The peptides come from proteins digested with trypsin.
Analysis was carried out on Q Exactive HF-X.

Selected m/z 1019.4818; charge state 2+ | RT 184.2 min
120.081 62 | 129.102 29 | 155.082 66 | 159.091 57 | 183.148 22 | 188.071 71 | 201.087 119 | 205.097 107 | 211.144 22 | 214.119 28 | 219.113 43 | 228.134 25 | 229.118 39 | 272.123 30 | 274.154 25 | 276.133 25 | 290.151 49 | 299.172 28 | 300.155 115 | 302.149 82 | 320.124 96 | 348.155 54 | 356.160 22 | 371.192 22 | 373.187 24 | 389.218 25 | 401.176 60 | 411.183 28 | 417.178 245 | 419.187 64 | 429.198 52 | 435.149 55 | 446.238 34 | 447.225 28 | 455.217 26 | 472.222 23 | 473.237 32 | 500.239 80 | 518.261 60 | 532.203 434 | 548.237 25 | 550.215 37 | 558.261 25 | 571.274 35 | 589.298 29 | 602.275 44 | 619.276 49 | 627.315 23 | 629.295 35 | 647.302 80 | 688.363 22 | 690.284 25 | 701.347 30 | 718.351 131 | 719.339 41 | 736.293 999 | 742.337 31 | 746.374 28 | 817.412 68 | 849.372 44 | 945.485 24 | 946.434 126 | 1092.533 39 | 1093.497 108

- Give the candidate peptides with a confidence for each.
  AEVEAFAVQFPLPGFDS[Formyl]W [90%]

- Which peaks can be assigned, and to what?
  imm(F) 120.081 | internal PG 155.082 | imm(W) 159.091 | internal PL-CO 183.148 | b_2+ 201.087 | y_1+ 205.097 | internal PL 211.144 | internal AF 219.113 | internal VQ 228.134 | internal EV 229.118 | internal QF 276.133 | internal AFA 290.151 | internal AVQ 299.172 | b_3+ 300.155 | internal PGF 302.149 | y_2+ 320.124 | internal EAF 348.155 | internal QFP 373.187 | internal AFAV 389.218 | b_4-H2O+ 411.183 | internal PGFD 417.178 | b_4+ 429.198 | y_3+ 435.149 | internal FAVQ 446.238 | internal VEAF 447.225 | b_5+ 500.239 | internal PGFDS[Formyl] 532.203 | internal PLPGFD 627.315 | b_6-H2O+ 629.295 | b_6+ 647.302 | y_6+ 736.293 | b_8+ 817.412 | y_7+ 849.372 | y_8+ 946.434 | b_10+ 1092.533 | y_9+ 1093.497

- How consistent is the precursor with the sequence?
  Calculation gives m/z 1019.4833, hence an error of -1.4 ppm.